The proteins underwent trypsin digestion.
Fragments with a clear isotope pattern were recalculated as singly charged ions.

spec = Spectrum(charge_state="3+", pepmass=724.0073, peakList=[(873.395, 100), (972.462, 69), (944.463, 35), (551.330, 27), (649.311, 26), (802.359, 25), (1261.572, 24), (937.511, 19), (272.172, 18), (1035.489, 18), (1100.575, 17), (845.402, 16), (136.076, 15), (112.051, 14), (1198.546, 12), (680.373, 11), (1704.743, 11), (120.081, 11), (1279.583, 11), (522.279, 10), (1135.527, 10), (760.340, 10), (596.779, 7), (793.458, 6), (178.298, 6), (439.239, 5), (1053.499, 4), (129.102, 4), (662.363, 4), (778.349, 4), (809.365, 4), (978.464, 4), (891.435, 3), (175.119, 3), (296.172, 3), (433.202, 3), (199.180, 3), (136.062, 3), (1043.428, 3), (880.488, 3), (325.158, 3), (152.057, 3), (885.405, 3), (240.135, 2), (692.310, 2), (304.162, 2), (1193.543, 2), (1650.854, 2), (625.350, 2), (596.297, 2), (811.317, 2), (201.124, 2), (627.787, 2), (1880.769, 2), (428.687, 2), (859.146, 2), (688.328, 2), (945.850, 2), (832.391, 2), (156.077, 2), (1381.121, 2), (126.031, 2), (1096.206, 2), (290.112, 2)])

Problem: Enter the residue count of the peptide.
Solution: It has 19 residues.

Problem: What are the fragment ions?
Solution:
175.119  y1
272.172  y2
649.311  y5
325.158  y5^2
778.349  y6
891.435  y7
978.464  y8
1035.489  y9
1198.546  y10
802.359  b7
873.395  b8
972.462  b9
1135.527  b10
596.779  b11^2
1279.583  b12
551.330  y5-H3PO4
680.373  y6-H3PO4
760.340  y6-H2O
793.458  y7-H3PO4
880.488  y8-H3PO4
937.511  y9-H3PO4
1100.575  y10-H3PO4
428.687  b8-NH3^2
1261.572  b12-H2O
845.402  a8
201.124  int SI
136.076  imm. Y

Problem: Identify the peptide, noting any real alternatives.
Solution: DGIHHQNAVYGSIEPLS[Phospho]PR [very strong]